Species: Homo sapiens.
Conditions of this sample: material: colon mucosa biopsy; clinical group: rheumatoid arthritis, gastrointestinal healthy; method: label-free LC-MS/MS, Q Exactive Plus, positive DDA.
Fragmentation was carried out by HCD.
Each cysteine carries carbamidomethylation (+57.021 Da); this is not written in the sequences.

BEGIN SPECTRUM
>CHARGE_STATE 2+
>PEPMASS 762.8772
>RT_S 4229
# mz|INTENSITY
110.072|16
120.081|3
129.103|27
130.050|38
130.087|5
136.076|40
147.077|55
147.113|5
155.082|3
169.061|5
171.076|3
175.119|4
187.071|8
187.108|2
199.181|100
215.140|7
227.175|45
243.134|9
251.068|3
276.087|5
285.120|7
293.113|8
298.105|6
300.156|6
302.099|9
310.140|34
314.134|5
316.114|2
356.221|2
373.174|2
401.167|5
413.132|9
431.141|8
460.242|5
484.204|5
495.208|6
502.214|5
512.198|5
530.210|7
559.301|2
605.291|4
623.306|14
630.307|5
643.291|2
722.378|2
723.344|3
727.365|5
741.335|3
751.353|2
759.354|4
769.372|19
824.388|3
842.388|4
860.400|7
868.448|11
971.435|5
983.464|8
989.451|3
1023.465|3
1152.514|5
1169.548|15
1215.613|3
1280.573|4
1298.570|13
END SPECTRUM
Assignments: y1 +Q 147.077; y2 +Y 310.140; y6 769.372; y7 +V 868.448; y8 +D 983.464; y10 +GE 1169.548; y11 +E 1298.570; b2 +LL 227.175; b3 +E 356.221; b11 1215.613; y1-NH3 130.050; y2-NH3 293.113; y6-H2O 751.353; y10-NH3 1152.514; y11-H2O 1280.573; a2 199.181; int EG-H2O 169.061; int EG 187.071; int LE-CO 215.140; int LE 243.134; int EGE-H2O 298.105; int LEG 300.156; int GED 302.099; int EGE 316.114; int GEDV 401.167; int EGED 431.141; int KTTE 460.242; int TTEY 495.208; imm(Y) 136.076
Assignment: LLEGEDVKTTEYQ
Conf.: 99%
Molecular formula: C66H105N15O26; Calculated monoisotopic mass: 1523.7355 Da; Error: +2.8 ppm; Matched intensity: 72%